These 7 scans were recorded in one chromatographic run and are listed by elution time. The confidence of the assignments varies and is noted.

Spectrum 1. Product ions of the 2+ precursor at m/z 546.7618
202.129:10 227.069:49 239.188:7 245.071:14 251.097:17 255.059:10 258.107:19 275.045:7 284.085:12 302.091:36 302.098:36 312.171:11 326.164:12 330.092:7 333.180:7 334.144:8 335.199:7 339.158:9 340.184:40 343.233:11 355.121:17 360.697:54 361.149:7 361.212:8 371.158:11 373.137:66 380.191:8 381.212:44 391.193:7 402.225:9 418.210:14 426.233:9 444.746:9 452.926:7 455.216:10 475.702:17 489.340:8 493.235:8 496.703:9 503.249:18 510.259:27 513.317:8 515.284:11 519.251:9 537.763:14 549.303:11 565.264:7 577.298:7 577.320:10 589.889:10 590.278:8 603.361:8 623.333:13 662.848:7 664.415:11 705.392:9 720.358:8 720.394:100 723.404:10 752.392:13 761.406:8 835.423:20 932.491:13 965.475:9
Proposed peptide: AGEDPIEYAK (almost certain)
Modifications: none
Annotated peaks: {"y3": 381.212, "y4": 510.259, "y5": 623.333, "y5++": 312.171, "y6": 720.394, "y6++": 360.697, "y7": 835.423, "y7++": 418.210, "b3": 258.107, "b4": 373.137, "y4-NH3": 493.235, "b4-H2O": 355.121, "b6-H2O": 565.264, "parent-H2O++": 537.763, "int(GED-H2O)": 284.085, "int(GED)": 302.098, "int(PIE)": 340.184, "int(PIEY)": 503.249}

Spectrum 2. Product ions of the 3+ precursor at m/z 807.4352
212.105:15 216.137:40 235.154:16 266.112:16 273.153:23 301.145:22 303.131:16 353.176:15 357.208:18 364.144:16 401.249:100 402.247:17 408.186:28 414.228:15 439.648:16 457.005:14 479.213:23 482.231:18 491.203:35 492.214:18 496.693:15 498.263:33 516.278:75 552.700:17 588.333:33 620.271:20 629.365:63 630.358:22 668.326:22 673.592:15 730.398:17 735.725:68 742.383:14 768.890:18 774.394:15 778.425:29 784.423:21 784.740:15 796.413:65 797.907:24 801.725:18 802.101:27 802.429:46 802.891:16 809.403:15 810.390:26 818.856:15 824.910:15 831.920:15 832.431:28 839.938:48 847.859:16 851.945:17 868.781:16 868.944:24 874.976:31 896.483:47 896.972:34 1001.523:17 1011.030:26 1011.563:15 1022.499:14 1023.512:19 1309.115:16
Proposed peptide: SKGKDITVTSELSTTQRLWNR (highly likely)
Modifications: none
Annotated peaks: {"y4": 588.333, "y13++": 796.413, "y15++": 896.483, "y19+++": 735.725, "y20+++": 778.425, "b2": 216.137, "b3": 273.153, "b4": 401.249, "b5": 516.278, "b6": 629.365, "b7": 730.398, "b12++": 630.358, "y17-H2O++": 1001.523, "b5-H2O": 498.263}

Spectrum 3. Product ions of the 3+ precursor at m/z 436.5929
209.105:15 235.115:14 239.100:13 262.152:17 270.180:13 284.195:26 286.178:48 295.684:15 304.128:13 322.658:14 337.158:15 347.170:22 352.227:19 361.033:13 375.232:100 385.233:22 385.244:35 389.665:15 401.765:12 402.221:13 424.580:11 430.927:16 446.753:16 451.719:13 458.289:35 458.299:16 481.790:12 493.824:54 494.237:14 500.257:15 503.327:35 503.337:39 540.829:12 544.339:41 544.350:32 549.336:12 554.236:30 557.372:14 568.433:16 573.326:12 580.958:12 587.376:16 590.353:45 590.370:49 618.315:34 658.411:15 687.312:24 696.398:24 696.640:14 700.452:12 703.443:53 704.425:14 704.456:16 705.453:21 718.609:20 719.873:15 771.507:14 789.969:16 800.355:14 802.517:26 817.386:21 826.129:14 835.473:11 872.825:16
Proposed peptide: GYTALVLSKISR (almost certain)
Modifications: none
Annotated peaks: {"y2": 262.152, "y3": 375.232, "y4": 503.327, "y5": 590.370, "y5++": 295.684, "y6": 703.443, "y6++": 352.227, "y7": 802.517, "y7++": 401.765, "y8++": 458.299, "y9++": 493.824, "y10++": 544.350, "y5-NH3": 573.326, "b3-H2O": 304.128, "int(ALV)": 284.195, "int(TAL)": 286.178, "int(TALV)": 385.244}

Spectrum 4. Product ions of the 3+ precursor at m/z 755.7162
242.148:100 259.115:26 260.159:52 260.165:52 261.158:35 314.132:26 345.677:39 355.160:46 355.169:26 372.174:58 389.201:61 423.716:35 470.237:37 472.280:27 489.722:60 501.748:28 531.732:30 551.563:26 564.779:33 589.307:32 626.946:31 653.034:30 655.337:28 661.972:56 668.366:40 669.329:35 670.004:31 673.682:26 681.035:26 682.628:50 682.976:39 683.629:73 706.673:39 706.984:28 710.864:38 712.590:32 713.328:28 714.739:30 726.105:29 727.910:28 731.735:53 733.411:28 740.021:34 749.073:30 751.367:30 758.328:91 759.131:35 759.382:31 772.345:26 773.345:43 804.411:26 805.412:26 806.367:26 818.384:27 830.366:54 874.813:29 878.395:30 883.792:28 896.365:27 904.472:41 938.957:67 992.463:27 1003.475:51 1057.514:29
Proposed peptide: none found

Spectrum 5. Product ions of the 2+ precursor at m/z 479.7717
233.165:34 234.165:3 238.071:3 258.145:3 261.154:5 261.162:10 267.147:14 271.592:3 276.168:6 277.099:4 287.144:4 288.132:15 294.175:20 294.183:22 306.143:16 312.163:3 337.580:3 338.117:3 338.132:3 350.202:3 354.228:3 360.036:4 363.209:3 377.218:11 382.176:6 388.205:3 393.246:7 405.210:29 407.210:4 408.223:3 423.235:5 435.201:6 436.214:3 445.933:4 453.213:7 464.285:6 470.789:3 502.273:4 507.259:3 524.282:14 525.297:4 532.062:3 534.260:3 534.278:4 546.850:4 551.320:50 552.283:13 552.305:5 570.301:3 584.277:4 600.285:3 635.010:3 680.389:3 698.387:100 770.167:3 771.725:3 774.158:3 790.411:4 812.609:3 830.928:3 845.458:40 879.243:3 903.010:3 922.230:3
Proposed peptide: IFFSAVFK (highly likely)
Modifications: none
Annotated peaks: {"y2": 294.183, "y3": 393.246, "y4": 464.285, "y5": 551.320, "y5++": 276.168, "y6": 698.387, "y7": 845.458, "y7++": 423.235, "b2": 261.162, "b3": 408.223, "y6-H2O": 680.389, "a2": 233.165, "int(SAV)": 258.145, "int(FSA)": 306.143, "int(FFS)": 382.176, "int(FFSA)": 453.213}

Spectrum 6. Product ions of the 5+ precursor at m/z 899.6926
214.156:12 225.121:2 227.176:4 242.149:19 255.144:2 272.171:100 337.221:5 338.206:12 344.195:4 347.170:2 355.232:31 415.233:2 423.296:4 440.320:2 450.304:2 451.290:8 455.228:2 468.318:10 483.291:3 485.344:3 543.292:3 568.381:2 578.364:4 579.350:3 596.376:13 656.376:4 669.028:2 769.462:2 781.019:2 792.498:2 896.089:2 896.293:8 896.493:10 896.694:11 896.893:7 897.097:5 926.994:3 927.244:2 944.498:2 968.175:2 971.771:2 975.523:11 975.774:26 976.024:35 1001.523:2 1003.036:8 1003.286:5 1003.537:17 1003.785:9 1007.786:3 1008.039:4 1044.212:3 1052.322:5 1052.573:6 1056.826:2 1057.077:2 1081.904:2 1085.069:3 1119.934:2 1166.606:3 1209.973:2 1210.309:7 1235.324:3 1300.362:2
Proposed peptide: QILLQPVFAQLIQTASGKNIYYPDFVKLFYPLNQRDPR (highly likely)
Modifications: none
Annotated peaks: {"y2": 272.171, "y16++": 1003.036, "y16+++": 669.028, "y25+++": 1001.523, "y26+++": 1044.212, "y27+++": 1081.904, "y33+++": 1300.362, "b2": 242.149, "b3": 355.232, "b4": 468.318, "b5": 596.376, "b7": 792.498, "y2-NH3": 255.144, "b2-NH3": 225.121, "b3-H2O": 337.221, "b3-NH3": 338.206, "b4-H2O": 450.304, "b4-NH3": 451.290, "b5-H2O": 578.364, "b5-NH3": 579.350, "a2": 214.156, "a4": 440.320, "a5": 568.381, "parent-H2O^5": 896.089, "parent-NH3^5": 896.293, "int(IL)": 227.176, "int(PVF)": 344.195, "int(FAQ)": 347.170, "int(PVFA)": 415.233, "int(QLIQ)": 483.291, "int(PVFAQ)": 543.292, "int(PVFAQL)": 656.376, "parent-NH3^5 iso1": 896.493, "parent-NH3^5 iso2": 896.694, "parent-NH3^5 iso3": 896.893, "y16++ iso1": 1003.537}

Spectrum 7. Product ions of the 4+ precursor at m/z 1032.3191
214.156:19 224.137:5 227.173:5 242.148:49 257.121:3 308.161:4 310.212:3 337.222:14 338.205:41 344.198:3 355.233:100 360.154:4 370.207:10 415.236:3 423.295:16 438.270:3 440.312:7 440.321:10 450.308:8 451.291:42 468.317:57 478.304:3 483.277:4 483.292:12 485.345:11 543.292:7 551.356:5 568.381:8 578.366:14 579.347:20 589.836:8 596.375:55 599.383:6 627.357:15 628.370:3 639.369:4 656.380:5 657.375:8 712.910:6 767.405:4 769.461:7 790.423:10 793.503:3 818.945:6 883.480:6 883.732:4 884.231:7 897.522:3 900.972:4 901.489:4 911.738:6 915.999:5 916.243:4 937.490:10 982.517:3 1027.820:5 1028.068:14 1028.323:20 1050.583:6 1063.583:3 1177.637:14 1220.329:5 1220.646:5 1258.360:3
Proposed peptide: QILLQPVFAQLIQTASGKNIYYPDFVKLFYPLNQR (highly likely)
Modifications: none
Annotated peaks: {"y5": 627.357, "y6": 790.423, "y7": 937.490, "y8": 1050.583, "y9++": 589.836, "y10++": 639.369, "y11++": 712.910, "y13++": 818.945, "y30+++": 1177.637, "y31+++": 1220.329, "b2": 242.148, "b3": 355.233, "b4": 468.317, "b5": 596.375, "b2-H2O": 224.137, "b3-H2O": 337.222, "b3-NH3": 338.205, "b4-H2O": 450.308, "b4-NH3": 451.291, "b5-H2O": 578.366, "b5-NH3": 579.347, "a2": 214.156, "a4": 440.321, "a5": 568.381, "parent-H2O++++": 1027.820, "parent-NH3++++": 1028.068, "int(IL)": 227.173, "int(PVF)": 344.198, "int(PDF)": 360.154, "int(PVFA)": 415.236, "int(LQPV)": 438.270, "int(QLIQ)": 483.292, "int(PVFAQ)": 543.292, "int(PVFAQL)": 656.380, "parent-NH3++++ iso1": 1028.323}

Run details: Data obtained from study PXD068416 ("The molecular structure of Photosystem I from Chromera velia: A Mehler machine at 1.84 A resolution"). Sample: Chromera velia. Cryo-EM structural study of Photosystem I from the alga Chromera velia, which binds superoxide dismutases as subunits. Mass spectrometry of excised gel spots was used to identify proteins and examine N-glycosylation, including PNGase F deglycosylation of PsaS1. Gel spots excised, reduced (TCEP), alkylated (iodoacetamide), trypsin in-gel digestion; part of PsaS1 deglycosylated with PNGase F. EvoSep One, PepSep C18 15 cm, 44 min gradient, timsTOF SCP, DDA-PASEF. Experimental condition: extract: in-gel tryptic digest. The digestion used trypsin. Instrument | timsTOF SCP.